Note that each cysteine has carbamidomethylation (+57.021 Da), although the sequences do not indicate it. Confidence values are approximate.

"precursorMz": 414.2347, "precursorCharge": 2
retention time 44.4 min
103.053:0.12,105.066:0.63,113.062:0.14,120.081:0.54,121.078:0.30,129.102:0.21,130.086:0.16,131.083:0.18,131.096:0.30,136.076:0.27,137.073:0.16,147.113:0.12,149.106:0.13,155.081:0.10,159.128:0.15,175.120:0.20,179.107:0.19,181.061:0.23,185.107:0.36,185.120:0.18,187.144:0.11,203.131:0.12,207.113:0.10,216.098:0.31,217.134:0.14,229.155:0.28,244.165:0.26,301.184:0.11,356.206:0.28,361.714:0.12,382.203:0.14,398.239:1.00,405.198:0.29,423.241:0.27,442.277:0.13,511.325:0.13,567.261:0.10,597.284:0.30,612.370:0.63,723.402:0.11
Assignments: y1-H2O at 129.102 | y1-NH3 at 130.086 | y1 at 147.113 | b2 at 216.098 | y2 at 244.165 | y3 at 301.184 | y7-H2O²⁺ at 361.714 | y4 at 398.239 | y5 at 511.325 | y6 at 612.370 | y7-NH3 at 723.402
Best candidate: SQTLPGPK 0.99
Modifications: none
Elemental formula: C36H62N10O12
Precursor error: -0.0 ppm
Share of listed intensity explained: 33%
Source protein: Laccase (LOC112295570, A9RMK2)
Position in protein: 550-557
Residues the ladder does not order: S1-Q2

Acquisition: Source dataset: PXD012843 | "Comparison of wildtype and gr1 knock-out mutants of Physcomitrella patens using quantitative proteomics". The sample material stems from Physcomitrium patens. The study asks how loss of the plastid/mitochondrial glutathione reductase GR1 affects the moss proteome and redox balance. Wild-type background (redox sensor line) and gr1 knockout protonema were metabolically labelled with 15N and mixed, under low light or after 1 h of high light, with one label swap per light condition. enzyme=trypsin. Precursors were fragmented using HCD; instrument: Q Exactive.